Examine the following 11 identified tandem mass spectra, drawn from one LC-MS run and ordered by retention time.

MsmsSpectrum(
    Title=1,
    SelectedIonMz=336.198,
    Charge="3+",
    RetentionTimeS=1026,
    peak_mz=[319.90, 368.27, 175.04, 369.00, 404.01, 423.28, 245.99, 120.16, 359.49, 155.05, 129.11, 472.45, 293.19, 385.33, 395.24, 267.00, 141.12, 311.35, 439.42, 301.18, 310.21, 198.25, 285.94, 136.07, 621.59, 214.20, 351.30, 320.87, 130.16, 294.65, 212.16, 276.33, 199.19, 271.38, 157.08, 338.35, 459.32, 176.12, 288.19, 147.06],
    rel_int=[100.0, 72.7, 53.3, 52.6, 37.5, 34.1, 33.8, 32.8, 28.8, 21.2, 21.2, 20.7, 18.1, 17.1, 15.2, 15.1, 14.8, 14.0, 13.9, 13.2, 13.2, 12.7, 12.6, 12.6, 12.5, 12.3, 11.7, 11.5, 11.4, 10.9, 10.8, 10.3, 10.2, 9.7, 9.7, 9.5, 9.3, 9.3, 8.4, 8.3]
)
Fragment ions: 175.04 is y1, 288.19 is y2, 385.33 is y3, 271.38 is y4(2+), 319.90 is y5(2+), 368.27 is y6(2+), 245.99 is y6(3+), 404.01 is y7(2+), 439.42 is y8(2+), 369.00 is b4, 157.08 is y1-H2O
Candidates, best first:
1) EAAPPRPIR	99%
Monoisotopic mass: 1005.5720 Da
Observed mass: 1005.572 Da
Stretches of unproven order: none

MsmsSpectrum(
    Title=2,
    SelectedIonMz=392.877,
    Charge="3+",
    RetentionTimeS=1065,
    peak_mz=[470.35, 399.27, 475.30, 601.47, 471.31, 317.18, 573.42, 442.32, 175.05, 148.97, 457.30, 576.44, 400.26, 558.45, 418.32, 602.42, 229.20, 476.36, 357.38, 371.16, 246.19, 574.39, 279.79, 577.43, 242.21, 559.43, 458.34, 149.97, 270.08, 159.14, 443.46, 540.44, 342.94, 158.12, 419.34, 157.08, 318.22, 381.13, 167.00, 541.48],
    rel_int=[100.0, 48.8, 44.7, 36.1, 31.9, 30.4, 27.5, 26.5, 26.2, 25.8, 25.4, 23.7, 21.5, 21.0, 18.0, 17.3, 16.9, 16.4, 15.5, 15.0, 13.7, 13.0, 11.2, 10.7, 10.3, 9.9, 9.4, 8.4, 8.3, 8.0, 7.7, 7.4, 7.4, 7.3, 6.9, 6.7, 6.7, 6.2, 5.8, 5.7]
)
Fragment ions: 175.05 is y1, 246.19 is y2, 317.18 is y3, 159.14 is y3(2+), 418.32 is y4, 475.30 is y5, 576.44 is y6, 270.08 is b2, 399.27 is b3, 470.35 is b4, 601.47 is b5, 157.08 is y1-H2O, 158.12 is y1-NH3, 279.79 is y6-H2O(2+), 242.21 is a2, 442.32 is a4, 229.20 is y2-NH3 or y5-H2O(2+), 457.30 is b9-H2O(2+) or y5-H2O, 419.34 is y4 iso1, 471.31 is b4 iso1, 476.36 is y5 iso1, 577.43 is y6 iso1, 602.42 is b5 iso1
Candidates, best first:
1) RIEAMTGTAAR	99%
Monoisotopic mass: 1175.6081 Da
Observed mass: 1175.609 Da
Stretches of unproven order: R1-I2

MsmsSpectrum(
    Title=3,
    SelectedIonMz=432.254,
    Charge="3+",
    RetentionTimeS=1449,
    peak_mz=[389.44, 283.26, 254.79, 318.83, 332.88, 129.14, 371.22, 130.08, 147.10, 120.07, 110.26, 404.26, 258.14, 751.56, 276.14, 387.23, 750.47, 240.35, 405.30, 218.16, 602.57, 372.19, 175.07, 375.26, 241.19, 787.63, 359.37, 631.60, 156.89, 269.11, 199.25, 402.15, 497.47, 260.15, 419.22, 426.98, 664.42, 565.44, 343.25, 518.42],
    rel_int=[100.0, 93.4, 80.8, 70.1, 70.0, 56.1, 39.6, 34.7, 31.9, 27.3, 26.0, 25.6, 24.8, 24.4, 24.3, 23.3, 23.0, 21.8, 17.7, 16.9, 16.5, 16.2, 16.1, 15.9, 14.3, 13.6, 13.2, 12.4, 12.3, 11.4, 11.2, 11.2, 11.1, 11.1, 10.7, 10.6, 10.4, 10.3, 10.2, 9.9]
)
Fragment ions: 147.10 is y1, 276.14 is y2, 258.14 is b2, 371.22 is b3, 254.79 is b4(2+), 565.44 is b5, 283.26 is b5(2+), 664.42 is b6, 332.88 is b6(2+), 389.44 is b7(2+), 343.25 is a3, 129.14 is a1 or y1-H2O
Candidates, best first:
1) RTLHGVLIEEK	99%
Monoisotopic mass: 1293.7405 Da
Observed mass: 1293.740 Da
Stretches of unproven order: R1-T2, I8-E9

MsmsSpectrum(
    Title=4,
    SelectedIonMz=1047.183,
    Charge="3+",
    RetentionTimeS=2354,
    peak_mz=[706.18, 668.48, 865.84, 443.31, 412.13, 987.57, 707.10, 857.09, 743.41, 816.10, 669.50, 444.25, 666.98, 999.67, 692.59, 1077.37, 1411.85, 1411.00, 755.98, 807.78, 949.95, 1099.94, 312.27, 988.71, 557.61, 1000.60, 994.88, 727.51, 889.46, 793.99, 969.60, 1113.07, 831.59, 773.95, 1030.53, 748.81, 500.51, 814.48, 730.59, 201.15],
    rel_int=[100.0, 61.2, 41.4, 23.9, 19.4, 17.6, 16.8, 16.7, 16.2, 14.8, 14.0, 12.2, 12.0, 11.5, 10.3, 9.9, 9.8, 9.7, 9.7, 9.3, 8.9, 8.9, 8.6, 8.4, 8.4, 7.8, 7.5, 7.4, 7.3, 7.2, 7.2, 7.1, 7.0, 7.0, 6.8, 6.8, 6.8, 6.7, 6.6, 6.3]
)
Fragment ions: 443.31 is y4, 668.48 is y6, 831.59 is y7, 999.67 is y9, 500.51 is y9(2+), 557.61 is y10(2+), 706.18 is y13(2+), 1077.37 is y21(2+), 987.57 is b10, 730.59 is b15(2+), 816.10 is b17(2+), 865.84 is b18(2+), 949.95 is b20(2+), 814.48 is y7-NH3, 312.27 is b3-H2O, 969.60 is b10-H2O, 201.15 is a2, 669.50 is y6 iso1, 988.71 is b10 iso1, 1000.60 is y9 iso1
Candidates, best first:
1) EVTTGSVNKAPSSNSGNVPAENPAYPQPAQK	90%
Monoisotopic mass: 3138.5218 Da
Observed mass: 3138.527 Da
Stretches of unproven order: E1-A10, P11-S15, G16-N17, P19-A20, P23-A24, P26-Q27, P28-K31

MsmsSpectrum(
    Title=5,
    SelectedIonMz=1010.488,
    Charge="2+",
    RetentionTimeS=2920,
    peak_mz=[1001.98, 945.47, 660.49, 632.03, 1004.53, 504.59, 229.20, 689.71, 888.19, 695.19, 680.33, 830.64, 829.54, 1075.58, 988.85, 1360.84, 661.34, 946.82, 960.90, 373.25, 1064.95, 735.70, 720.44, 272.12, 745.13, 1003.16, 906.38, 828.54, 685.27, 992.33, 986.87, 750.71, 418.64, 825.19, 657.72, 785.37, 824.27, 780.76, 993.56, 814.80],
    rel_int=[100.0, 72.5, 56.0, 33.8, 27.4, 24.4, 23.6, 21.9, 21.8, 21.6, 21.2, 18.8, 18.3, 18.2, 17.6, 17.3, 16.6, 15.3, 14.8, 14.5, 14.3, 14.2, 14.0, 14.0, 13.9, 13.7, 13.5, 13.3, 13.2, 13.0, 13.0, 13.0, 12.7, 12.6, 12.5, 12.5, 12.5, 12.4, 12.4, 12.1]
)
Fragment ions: 660.49 is y6, 945.47 is y9, 695.19 is y13(2+), 373.25 is b3, 632.03 is b5, 1075.58 is b9, 1360.84 is b12, 828.54 is y8-H2O, 830.64 is b7-NH3, 829.54 is b7-H2O or y8-NH3, 1001.98 is prec-H2O(2+), 661.34 is y6 iso1
Candidates, best first:
1) MIQMQTNLDVADNSGARR	90%
Monoisotopic mass: 2018.9626 Da
Observed mass: 2018.961 Da
Stretches of unproven order: M1-Q3, M4-Q5, T6-D9, V10-D12, N13-R18

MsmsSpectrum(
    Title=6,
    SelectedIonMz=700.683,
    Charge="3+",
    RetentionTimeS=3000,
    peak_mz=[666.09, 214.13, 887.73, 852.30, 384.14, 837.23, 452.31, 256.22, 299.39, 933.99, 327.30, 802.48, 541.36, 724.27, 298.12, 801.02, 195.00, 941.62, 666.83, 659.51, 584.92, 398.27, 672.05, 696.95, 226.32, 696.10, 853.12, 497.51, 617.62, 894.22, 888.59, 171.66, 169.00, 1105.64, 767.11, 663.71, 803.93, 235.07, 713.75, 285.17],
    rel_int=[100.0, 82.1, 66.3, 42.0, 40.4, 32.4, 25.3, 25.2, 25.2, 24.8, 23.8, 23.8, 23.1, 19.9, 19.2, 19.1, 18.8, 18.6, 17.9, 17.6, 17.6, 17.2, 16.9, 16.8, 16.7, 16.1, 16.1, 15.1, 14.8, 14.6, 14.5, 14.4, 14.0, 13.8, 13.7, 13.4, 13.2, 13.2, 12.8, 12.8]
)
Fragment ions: 452.31 is y8(2+), 1105.64 is y10, 617.62 is y11(2+), 666.09 is y12(2+), 767.11 is y14(2+), 802.48 is y15(2+), 852.30 is y16(2+), 887.73 is y17(2+), 214.13 is b3, 327.30 is b4, 398.27 is b5, 497.51 is b6
Candidates, best first:
1) AAALAVASDPKSDLGC[+57.0215]SPVDR	99%
Monoisotopic mass: 2099.0317 Da
Observed mass: 2099.027 Da
Stretches of unproven order: S8-D9, S12-D13, L14-R21

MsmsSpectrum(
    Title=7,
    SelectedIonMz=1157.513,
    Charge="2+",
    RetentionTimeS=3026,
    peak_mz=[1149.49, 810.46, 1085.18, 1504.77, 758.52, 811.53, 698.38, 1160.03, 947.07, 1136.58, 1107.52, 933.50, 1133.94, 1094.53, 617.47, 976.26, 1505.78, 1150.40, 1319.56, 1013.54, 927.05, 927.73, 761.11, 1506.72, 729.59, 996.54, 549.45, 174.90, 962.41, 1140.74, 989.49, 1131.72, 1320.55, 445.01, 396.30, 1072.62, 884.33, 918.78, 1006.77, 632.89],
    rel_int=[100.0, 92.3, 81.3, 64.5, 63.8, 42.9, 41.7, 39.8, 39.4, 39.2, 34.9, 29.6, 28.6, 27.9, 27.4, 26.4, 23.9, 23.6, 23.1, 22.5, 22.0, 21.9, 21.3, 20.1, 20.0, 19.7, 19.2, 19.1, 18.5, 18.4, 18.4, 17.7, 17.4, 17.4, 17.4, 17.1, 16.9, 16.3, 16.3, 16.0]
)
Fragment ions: 549.45 is y4, 810.46 is y7, 996.54 is y9, 617.47 is b6, 1504.77 is b14, 927.05 is b18(2+), 1094.53 is y10-NH3, 1319.56 is y12-H2O, 1149.49 is prec-NH3(2+), 811.53 is y7 iso1, 1320.55 is y12-H2O iso1, 1505.78 is b14 iso1
Candidates, best first:
1) TSAYGHFGREPDADGGFSWEK	90%
Monoisotopic mass: 2313.0087 Da
Observed mass: 2313.011 Da
Stretches of unproven order: T1-H6, F7-D12, A13-D14, G15-F17, W19-K21

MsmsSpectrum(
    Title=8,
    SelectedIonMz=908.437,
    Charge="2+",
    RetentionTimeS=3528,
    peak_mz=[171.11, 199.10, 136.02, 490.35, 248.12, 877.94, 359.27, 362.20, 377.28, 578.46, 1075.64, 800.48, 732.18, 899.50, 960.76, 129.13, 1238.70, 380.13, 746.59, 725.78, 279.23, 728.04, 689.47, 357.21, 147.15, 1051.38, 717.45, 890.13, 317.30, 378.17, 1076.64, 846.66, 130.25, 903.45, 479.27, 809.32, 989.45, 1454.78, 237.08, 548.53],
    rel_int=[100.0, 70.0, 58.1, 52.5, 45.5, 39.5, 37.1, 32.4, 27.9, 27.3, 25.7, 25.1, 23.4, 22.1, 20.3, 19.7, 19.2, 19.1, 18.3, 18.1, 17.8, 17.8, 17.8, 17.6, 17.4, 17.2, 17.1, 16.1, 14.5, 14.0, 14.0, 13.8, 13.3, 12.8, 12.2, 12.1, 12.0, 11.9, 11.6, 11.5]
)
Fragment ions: 147.15 is y1, 248.12 is y2, 377.28 is y3, 490.35 is y4, 732.18 is y6, 846.66 is y7, 960.76 is y8, 1075.64 is y9, 1238.70 is y10, 1454.78 is y12, 728.04 is y12(2+), 809.32 is y13(2+), 199.10 is b2, 362.20 is b3, 578.46 is b5, 129.13 is y1-H2O, 359.27 is y3-H2O, 800.48 is y13-H2O(2+), 171.11 is a2, 899.50 is prec-H2O(2+), 136.02 is immonium Y, 1076.64 is y9 iso1
Candidates, best first:
1) VVYDTYDNNEILETK	99%
Monoisotopic mass: 1814.8574 Da
Observed mass: 1814.859 Da
Stretches of unproven order: D4-T5, E10-I11

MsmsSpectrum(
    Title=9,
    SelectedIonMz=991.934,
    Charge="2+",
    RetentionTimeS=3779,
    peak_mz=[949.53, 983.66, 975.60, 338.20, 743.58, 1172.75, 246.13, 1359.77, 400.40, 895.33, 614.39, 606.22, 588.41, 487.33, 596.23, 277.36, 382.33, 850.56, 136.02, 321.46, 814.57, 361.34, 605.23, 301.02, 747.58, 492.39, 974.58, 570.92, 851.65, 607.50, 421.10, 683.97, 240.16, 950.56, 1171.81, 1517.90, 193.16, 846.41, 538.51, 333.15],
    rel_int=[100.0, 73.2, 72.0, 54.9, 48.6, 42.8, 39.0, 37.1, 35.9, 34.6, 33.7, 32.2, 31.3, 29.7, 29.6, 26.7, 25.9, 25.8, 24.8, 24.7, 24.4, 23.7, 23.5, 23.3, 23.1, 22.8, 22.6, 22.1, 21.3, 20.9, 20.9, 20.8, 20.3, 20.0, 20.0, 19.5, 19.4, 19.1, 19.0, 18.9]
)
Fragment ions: 338.20 is y2, 743.58 is y5, 814.57 is y6, 1171.81 is y9, 1359.77 is y11, 1517.90 is y13, 321.46 is y2-NH3, 606.22 is b7-H2O, 193.16 is a2, 596.23 is y4 or a7, 136.02 is immonium Y
Candidates, best first:
1) GYSGTSATSGNWAFEEYR	90%
Monoisotopic mass: 1981.8442 Da
Observed mass: 1981.853 Da
Stretches of unproven order: G1-T5, S6-A7, T8-S9, G10-W12, F14-E16, Y17-R18

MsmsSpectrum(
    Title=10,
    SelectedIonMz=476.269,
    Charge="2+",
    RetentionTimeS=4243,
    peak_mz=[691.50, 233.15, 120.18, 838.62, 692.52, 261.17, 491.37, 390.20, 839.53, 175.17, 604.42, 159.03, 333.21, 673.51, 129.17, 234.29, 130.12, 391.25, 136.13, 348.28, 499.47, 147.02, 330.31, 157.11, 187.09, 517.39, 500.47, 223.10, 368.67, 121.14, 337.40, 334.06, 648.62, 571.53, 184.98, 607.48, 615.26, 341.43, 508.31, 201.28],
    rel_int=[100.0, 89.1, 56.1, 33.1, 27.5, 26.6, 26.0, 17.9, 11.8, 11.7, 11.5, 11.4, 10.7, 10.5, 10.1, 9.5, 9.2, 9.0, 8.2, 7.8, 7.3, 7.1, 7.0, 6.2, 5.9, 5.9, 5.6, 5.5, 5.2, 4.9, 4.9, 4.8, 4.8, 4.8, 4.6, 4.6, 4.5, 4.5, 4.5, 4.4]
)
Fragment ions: 147.02 is y1, 333.21 is y2, 390.20 is y3, 491.37 is y4, 604.42 is y5, 691.50 is y6, 838.62 is y7, 261.17 is b2, 348.28 is b3, 129.17 is y1-H2O, 673.51 is y6-H2O, 330.31 is b3-H2O, 233.15 is a2, 120.18 is immonium F, 159.03 is immonium W, 692.52 is y6 iso1, 839.53 is y7 iso1
Candidates, best first:
1) IFSLTGWK	99%
Monoisotopic mass: 950.5226 Da
Observed mass: 950.523 Da
Stretches of unproven order: none

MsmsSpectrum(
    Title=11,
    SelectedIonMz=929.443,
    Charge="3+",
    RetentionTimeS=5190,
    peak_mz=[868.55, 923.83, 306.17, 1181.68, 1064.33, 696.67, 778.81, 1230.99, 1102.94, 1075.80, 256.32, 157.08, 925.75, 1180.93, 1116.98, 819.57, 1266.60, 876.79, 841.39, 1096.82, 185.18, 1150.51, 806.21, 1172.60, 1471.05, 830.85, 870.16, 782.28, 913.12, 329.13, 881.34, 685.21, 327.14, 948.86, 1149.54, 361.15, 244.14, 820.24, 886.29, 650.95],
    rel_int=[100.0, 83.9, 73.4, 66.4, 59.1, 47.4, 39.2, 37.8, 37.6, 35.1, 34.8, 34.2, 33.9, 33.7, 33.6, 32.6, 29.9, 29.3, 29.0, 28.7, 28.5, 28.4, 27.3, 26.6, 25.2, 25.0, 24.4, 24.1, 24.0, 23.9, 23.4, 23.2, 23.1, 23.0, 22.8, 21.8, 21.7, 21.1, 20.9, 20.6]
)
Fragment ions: 306.17 is y2, 1116.98 is y19(2+), 1180.93 is y20(2+), 1230.99 is y21(2+), 868.55 is y23(3+), 185.18 is b2, 256.32 is b3, 327.14 is b4, 1075.80 is b20(2+), 157.08 is a2 or y1-H2O, 923.83 is prec-H2O(3+)
Candidates, best first:
1) LAAAVEFMHTATLLHDDVVDESDMR	90%
Monoisotopic mass: 2785.3051 Da
Observed mass: 2785.307 Da
Stretches of unproven order: L1-A2, F7-D20, E21-D23, M24-R25

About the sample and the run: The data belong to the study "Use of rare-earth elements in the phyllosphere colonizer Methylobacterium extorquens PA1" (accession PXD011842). The sample originates from Methylorubrum extorquens PA1. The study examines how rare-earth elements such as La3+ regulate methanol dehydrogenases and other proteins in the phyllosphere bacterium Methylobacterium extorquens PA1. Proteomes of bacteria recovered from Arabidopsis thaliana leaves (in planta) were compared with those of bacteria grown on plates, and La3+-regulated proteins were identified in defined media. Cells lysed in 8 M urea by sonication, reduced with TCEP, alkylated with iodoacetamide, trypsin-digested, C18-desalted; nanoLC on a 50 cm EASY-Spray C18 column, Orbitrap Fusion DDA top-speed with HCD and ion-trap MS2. Conditions of this sample: strain: PA1; material: bacterial cells. Protease for the digest: trypsin. Recorded with HCD fragmentation (instrument: Orbitrap Fusion). Fragment tolerance: 0.5 m/z.